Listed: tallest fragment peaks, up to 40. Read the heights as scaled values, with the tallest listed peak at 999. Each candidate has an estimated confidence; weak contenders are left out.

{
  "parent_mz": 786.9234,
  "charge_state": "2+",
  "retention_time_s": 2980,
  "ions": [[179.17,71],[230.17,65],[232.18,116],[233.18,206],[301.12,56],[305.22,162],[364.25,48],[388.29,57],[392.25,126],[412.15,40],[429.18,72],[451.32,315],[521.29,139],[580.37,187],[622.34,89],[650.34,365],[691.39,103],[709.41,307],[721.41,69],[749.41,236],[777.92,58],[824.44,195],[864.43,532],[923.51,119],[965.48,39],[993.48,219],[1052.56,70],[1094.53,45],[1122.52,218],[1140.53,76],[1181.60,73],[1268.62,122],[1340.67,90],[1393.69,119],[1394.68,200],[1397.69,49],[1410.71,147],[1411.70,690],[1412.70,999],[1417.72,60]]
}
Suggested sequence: [TMTpro]-SEEVDEEK[TMTpro], confident
Mods: a TMTpro tag on the N-terminus and a TMTpro tag on K8
Formula: C54[13C]14H111N11[15N]4O26
Theoretical neutral mass: 1571.8176 Da
Precursor error: +9.3 ppm
Intensity explained: 53%
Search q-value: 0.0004
Source protein: Tyrosine-protein kinase BAZ1B (Baz1b, Q9Z277)
Position in protein: 1130-1137
Precursor neutral mass: 1571.832 Da
Fragment annotation:
mz,ion
305.22,cleaved tag
364.25,a_1
392.25,b_1
451.32,y_1
521.29,b_2
580.37,y_2
622.34,a_3
650.34,b_3
691.39,y_3-H2O
709.41,y_3
721.41,a_4
749.41,b_4
777.92,parent-H2O++
824.44,y_4
864.43,b_5
923.51,y_5
965.48,a_6
993.48,b_6
1052.56,y_6
1094.53,a_7
1122.52,b_7
1181.60,y_7

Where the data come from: The sample was obtained from Mus musculus. Sample details: run type: fraction series; material: hippocampus; fraction: 7. Cleavage enzyme: trypsin. Mass spectrometer Orbitrap Exploris 480, fragmentation HCD.